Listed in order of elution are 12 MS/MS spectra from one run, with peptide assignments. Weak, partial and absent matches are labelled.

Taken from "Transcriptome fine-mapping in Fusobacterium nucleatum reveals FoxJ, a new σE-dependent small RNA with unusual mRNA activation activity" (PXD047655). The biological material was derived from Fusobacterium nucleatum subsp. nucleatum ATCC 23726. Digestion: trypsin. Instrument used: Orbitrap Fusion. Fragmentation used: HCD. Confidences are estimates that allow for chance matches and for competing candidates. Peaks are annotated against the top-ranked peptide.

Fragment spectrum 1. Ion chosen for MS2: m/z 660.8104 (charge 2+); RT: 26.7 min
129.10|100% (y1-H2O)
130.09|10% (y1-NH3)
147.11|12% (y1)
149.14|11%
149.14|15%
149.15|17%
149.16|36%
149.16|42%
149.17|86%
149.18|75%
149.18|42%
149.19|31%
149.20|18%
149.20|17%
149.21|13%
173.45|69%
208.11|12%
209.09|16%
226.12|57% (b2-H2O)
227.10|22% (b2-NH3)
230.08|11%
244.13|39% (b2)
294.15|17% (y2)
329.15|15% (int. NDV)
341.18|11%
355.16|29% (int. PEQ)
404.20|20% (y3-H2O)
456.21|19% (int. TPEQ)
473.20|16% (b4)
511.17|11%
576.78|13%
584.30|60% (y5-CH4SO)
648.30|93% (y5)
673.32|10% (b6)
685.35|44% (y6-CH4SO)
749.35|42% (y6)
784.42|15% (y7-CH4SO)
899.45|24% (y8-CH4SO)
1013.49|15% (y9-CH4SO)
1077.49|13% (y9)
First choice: DKNDVTPEQM(+15.99)K
ID confidence: 0.99
Not ruled out: -
Modified residues: oxidation on M10; Measured neutral mass: 1319.606 Da

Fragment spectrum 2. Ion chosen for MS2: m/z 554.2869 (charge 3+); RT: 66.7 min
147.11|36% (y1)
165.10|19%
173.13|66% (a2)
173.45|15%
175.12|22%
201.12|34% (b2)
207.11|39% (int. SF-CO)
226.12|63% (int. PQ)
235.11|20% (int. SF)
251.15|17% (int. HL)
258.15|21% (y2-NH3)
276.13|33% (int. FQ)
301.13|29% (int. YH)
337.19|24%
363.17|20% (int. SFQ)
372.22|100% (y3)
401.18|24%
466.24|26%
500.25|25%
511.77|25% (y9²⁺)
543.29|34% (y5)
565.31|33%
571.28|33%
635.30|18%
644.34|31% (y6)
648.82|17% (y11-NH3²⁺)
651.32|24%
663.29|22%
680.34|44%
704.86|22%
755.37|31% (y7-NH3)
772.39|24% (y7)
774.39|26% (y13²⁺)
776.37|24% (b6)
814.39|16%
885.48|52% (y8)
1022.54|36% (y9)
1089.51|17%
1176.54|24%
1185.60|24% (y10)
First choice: LSFQYHLQTGNPQK
ID confidence: 0.99
Not ruled out: -
Modified residues: none; Measured neutral mass: 1659.839 Da
Likely also present: DREVAPAWRPNGSVDVQYR/4 at m/z 554.53, with y1 175.12, b3 401.18, y3 466.24, b4 500.25, y4 565.31, b5 571.28, y5 680.34

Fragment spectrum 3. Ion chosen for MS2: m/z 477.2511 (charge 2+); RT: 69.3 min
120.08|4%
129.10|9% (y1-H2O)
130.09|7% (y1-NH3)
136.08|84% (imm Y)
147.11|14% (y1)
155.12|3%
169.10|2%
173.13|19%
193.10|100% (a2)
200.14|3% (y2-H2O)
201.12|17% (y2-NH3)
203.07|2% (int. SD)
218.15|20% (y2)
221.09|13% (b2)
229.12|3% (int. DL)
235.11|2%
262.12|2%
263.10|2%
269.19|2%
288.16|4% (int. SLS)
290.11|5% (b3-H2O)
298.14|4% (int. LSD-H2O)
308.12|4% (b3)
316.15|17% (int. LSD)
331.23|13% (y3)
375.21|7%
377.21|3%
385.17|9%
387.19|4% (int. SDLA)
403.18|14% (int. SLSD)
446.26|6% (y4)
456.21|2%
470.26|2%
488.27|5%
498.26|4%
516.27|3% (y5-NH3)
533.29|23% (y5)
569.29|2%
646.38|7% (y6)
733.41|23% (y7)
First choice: GYSLSDLAK
ID confidence: 0.99
Not ruled out: -
Modified residues: none; Measured neutral mass: 952.488 Da

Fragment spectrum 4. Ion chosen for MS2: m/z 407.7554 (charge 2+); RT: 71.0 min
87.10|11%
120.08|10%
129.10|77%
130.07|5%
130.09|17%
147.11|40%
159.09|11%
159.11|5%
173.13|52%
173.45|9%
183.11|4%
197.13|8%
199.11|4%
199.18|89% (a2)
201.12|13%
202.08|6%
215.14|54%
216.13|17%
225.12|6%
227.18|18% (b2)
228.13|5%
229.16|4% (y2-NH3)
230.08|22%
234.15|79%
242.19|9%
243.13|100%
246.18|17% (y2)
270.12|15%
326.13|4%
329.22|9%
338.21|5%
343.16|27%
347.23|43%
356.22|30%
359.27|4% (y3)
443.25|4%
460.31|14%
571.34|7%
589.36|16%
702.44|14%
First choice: LLNDLKV
ID confidence: 0.50
Not ruled out: NLDLIVK 0.25; none of these 0.25
Another sequence also explains some of the peaks.
Measured neutral mass: 813.496 Da

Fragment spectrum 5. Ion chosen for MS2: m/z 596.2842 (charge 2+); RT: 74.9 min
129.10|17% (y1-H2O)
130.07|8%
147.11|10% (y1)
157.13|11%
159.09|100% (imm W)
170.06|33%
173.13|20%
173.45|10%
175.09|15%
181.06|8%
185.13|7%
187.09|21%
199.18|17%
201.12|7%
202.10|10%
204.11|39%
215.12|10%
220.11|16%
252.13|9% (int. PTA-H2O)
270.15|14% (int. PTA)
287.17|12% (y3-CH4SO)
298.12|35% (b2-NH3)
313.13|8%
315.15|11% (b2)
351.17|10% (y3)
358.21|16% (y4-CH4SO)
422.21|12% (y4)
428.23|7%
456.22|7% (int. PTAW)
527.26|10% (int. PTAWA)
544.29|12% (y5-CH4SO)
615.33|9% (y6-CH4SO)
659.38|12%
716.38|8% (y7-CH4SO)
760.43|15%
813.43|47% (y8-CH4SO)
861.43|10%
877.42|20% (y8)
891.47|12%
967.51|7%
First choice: WQPTAWAGM(+15.99)K
ID confidence: 0.90
Not ruled out: -
Modified residues: oxidation on M9; Measured neutral mass: 1190.554 Da

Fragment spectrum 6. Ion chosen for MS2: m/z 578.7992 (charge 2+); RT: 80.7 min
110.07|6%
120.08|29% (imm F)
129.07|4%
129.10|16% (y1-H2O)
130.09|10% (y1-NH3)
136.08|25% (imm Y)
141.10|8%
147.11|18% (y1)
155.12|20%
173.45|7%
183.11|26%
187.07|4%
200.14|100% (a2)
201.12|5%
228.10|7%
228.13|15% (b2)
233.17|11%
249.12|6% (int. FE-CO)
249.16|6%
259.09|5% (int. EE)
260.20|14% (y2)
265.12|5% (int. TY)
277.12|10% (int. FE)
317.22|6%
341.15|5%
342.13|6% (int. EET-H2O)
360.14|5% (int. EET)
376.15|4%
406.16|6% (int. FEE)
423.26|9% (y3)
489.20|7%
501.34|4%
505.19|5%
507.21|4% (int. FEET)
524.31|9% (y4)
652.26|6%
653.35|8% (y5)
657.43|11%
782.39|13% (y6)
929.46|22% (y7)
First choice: NLFEETYIK
ID confidence: 0.99
Not ruled out: -
Modified residues: none; Measured neutral mass: 1155.584 Da

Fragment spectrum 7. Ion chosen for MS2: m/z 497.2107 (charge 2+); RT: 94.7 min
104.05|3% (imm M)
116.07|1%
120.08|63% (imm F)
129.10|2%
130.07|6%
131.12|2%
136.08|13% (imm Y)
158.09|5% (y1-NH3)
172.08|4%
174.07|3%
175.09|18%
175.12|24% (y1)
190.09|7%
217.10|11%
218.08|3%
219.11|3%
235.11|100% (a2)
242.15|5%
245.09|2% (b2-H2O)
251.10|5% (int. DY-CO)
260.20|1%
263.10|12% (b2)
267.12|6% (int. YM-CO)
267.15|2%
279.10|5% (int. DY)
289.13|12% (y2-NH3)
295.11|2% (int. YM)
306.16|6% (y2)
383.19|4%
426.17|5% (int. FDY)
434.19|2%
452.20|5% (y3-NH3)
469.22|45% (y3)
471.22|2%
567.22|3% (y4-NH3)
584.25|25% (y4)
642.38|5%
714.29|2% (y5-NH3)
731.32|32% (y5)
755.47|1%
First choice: DFFDYMR
ID confidence: 0.99
Not ruled out: -
Modified residues: none; Measured neutral mass: 992.407 Da

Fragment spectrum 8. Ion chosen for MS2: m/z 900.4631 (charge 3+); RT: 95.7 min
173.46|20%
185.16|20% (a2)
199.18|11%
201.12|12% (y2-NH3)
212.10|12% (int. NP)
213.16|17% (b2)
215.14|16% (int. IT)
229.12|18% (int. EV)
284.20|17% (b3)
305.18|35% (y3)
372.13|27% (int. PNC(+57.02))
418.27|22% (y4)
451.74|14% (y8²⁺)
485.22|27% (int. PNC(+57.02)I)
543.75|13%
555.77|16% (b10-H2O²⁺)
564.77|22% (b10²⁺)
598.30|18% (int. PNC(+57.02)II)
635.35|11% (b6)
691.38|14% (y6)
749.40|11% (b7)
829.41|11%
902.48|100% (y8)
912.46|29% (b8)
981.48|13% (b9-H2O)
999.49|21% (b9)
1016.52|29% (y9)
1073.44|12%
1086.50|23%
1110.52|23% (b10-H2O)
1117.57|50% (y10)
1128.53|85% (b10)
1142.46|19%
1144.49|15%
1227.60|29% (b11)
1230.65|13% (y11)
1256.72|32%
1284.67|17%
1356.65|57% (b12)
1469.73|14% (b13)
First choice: IVAVHDNYSEVELITNPNC(+57.02)IISAK
ID confidence: 0.99
Not ruled out: -
Modified residues: carbamidomethylation on C19; Measured neutral mass: 2698.367 Da

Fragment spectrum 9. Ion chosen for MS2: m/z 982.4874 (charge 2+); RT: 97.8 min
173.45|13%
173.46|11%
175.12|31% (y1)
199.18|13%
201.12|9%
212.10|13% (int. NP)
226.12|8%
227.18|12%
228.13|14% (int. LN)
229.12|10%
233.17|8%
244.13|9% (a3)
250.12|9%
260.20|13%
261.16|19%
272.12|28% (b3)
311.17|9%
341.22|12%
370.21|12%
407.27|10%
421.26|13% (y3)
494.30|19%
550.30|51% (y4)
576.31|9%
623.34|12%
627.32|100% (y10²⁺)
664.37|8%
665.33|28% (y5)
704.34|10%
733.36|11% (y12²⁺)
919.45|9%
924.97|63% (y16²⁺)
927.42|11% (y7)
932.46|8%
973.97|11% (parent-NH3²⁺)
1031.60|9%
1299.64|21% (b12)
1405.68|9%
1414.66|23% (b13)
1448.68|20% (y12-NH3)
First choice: DGVLNPDGLRFDDEFVR
ID confidence: 0.90
Not ruled out: -
Modified residues: none; Measured neutral mass: 1962.960 Da

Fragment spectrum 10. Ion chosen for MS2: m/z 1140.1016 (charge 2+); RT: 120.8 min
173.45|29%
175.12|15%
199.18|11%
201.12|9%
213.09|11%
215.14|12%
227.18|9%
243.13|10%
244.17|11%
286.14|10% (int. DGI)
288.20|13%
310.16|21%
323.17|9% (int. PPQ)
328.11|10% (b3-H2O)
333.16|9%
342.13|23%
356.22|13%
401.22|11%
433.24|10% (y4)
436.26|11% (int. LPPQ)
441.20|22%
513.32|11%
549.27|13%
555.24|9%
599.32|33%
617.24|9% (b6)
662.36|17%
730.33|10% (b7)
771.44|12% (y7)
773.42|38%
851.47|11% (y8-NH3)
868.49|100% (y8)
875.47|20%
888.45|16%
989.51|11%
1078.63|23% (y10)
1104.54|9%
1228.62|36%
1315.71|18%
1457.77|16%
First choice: DTEVDGIMINLPLPPQINATK
ID confidence: 0.90
Not ruled out: -
Modified residues: none; Measured neutral mass: 2278.189 Da

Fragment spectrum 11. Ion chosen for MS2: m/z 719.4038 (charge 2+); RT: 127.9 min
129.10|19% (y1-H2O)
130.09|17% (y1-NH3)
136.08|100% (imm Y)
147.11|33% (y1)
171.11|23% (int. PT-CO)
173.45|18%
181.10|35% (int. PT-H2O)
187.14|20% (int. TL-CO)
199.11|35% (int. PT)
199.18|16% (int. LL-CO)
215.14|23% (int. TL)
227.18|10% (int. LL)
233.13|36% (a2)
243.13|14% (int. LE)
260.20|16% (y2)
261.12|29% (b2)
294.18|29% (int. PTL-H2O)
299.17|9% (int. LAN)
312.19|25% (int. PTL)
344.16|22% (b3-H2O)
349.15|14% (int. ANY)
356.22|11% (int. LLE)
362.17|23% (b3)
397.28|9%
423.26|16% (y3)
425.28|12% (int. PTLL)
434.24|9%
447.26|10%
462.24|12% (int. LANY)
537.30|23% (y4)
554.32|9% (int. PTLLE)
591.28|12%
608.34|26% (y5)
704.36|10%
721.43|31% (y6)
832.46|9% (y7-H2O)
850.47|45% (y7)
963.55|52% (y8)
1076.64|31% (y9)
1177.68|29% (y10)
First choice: YPTLLELANYIK
ID confidence: 0.99
Not ruled out: -
Modified residues: none; Measured neutral mass: 1436.793 Da

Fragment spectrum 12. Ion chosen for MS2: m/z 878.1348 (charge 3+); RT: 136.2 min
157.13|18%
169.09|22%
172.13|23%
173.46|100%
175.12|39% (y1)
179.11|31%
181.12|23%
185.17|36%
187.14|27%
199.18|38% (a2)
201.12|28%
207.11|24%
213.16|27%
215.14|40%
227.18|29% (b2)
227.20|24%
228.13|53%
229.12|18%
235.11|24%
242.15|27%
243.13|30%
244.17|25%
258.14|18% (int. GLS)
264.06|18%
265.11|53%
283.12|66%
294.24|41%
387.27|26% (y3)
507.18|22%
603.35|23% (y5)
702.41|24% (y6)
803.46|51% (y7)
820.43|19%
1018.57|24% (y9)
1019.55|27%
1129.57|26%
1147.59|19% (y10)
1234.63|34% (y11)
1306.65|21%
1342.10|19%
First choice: ILINLMTSQDVGLSESQTVTDVIR
ID confidence: 0.90
Not ruled out: -
Modified residues: none; Measured neutral mass: 2631.383 Da